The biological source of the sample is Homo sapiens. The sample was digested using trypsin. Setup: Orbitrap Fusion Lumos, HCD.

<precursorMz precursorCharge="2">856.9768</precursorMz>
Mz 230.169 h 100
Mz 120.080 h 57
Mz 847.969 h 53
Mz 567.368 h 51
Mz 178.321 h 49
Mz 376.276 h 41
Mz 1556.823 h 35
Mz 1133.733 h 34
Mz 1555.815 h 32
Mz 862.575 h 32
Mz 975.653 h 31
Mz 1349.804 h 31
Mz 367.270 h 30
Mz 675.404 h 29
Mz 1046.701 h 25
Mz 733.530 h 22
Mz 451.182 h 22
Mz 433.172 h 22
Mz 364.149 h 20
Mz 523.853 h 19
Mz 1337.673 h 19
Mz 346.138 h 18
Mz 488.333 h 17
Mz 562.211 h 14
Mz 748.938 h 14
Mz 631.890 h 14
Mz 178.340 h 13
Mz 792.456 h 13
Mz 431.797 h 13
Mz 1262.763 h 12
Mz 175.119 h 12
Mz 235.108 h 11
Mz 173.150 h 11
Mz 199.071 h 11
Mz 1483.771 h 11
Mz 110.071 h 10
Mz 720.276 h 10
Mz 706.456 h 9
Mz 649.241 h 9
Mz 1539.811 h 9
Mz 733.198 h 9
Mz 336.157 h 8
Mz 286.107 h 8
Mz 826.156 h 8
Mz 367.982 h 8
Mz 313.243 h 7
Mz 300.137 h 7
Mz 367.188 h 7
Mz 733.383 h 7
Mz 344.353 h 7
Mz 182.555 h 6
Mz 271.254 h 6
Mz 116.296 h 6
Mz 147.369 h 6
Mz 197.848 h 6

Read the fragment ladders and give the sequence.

The precursor m/z of 856.9768 at charge 2+ translates to a neutral mass of 1711.939 Da.

With water plus a proton (19.018) as the starting point, the y ladder from the C-terminus reads:
y1 376.276: +357.258 = K(+229.16)
y2 733.530: +357.254 = K(+229.16)
y3 862.575: +129.045 = E
y4 975.653: +113.078 = L/I
y5 1046.701: +71.048 = A
y6 1133.733: +87.032 = S
y7 1262.763: +129.030 = E
y8 1349.804: +87.041 = S
Difference between MH+ and the last y ion: 363.14 = a stretch of undetermined residues

b-ion ladder, read starting at the N-terminus, from a single proton (1.007):
b ion 364.149: +363.142 = a stretch of undetermined residues
b ion 451.182: +87.033 = S
b ion 1337.673: +886.491 = a stretch of undetermined residues
Subtract the last b ion from the whole peptide (MH+, less water): 357.26 = K(+229.16)

From these steps alone: [363.142]SESALEK[TMT6plex]K[TMT6plex]. L is written for L/I.

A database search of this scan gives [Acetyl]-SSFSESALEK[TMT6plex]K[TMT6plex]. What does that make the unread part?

[Acetyl]-SSF accounts for the 363.142 gap (calc. 363.143).
Calculated mass 1711.940 Da; observed 1711.939 Da.

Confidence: 0.99
Assignments:
- 230.169: intact tag
- 120.080: imm(F)
- 847.969: p-H2O 2+
- 567.368: y6 2+
- 376.276: y1
- 1133.733: y6
- 862.575: y3
- 975.653: y4
- 1349.804: y8
- 675.404: y8 2+
- 1046.701: y5
- 733.530: y2
- 451.182: b4
- 433.172: b4-H2O
- 364.149: b3
- 523.853: y5 2+
- 1337.673: b10
- 346.138: b3-H2O
- 562.211: b5-H2O
- 748.938: y9 2+
- 631.890: y7 2+
- 792.456: y10 2+
- 1262.763: y7
- 235.108: int SF
- 199.071: b2-H2O
- 720.276: b7-H2O
- 649.241: b6-H2O
- 336.157: a3